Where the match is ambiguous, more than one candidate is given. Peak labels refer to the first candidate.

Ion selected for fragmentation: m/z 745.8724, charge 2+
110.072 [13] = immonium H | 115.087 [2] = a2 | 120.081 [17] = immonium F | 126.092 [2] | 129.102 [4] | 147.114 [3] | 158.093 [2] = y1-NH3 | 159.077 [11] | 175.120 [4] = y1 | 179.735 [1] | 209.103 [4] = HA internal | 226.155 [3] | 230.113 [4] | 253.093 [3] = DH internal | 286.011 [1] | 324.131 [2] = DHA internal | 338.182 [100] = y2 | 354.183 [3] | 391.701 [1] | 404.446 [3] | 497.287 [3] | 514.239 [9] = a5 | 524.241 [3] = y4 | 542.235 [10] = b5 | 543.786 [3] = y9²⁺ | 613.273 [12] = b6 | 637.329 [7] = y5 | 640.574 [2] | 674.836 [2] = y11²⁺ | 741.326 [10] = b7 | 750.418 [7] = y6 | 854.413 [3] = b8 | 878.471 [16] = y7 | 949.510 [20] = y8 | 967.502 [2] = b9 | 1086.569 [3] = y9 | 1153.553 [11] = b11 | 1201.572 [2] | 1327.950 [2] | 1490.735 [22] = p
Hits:
#1 AAFDHAQILADYR (prob. 99%)
PTMs: none | Molecular formula: C67H99N19O20 | Calculated mass: 1489.7314 Da | Explained intensity: 86% | Backbone bonds with an ion: 9 of 12 | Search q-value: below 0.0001 | From protein: Putative NUDIX hydrolase (nudF, A0A060HFU6) | Position in protein: 131-143 | Taxon: Nitrososphaera viennensis | Neutral mass: 1489.730 Da | Stretches of unproven order: F3-D4, A10-D11

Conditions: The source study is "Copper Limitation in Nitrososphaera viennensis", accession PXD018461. Source organism: Nitrososphaera viennensis EN76. Conditions of this sample: strain: EN76; material: cells; treatment: copper limitation (TETA chelator); time: 13 days; extract: TRIzol protein extract. Protein cleavage by trypsin. Data acquired on Q Exactive Plus. Fragments with a clear isotope pattern were recalculated as singly charged ions.